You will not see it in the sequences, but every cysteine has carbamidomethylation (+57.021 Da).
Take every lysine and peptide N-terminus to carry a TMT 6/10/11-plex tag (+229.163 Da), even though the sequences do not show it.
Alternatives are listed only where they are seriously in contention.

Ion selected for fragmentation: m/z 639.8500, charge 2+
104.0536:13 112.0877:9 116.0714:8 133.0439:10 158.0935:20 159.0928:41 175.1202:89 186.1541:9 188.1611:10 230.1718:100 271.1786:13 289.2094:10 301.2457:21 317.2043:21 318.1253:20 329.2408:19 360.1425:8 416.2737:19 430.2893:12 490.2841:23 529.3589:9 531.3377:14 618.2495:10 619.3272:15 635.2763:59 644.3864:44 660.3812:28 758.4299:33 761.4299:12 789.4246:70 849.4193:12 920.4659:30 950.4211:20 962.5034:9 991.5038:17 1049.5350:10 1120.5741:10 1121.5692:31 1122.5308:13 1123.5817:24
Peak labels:
y1 +R: 175.1202
y4 +MAL: 490.2841
y5 +E: 619.3272
y7 +TE: 849.4193
y8 +L: 962.5034
b1 +S: 317.2043
b2 +L: 430.2893
b3 +T: 531.3377
b4 +E: 660.3812
b5 +E: 789.4246
b6 +M: 920.4659
b7 +A: 991.5038
y1-NH3: 158.0935
y2-NH3: 271.1786
a1: 289.2094
a5: 761.4299
int(TEE): 360.1425
imm M: 104.0536
imm R-NH3: 112.0877
cleaved tag: 230.1718
Best candidate: SLTEEMALR (very strong)
Formula: C51[13C]4H96N13[15N]O18S
Monoisotopic mass: 1277.6852 Da
Mass error: +0.2 ppm
Explained intensity: 56%
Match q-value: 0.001
Source protein: Dickkopf-related protein 3 (DKK3, Q9UBP4)
Location: 327-335
Protein's organism: Homo sapiens
Stretches of unproven order: none
Probably co-isolated: VSIDNWCR, 2+, precursor 639.83. Ions: b2 416.2737, b3 529.3589, y4 635.2763, b4 644.3864, b5 758.4299, y7 950.4211

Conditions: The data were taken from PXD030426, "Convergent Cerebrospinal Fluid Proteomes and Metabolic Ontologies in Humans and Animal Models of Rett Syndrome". The study's record names Homo sapiens and Rattus norvegicus. Tissue lysed in 8 M urea Tris buffer with protease and phosphatase inhibitors, trypsin digested overnight, TMT labelled and pooled; analysed on Orbitrap Fusion Lumos. The enzyme used for digestion was trypsin. Setup: Orbitrap Fusion Lumos, HCD.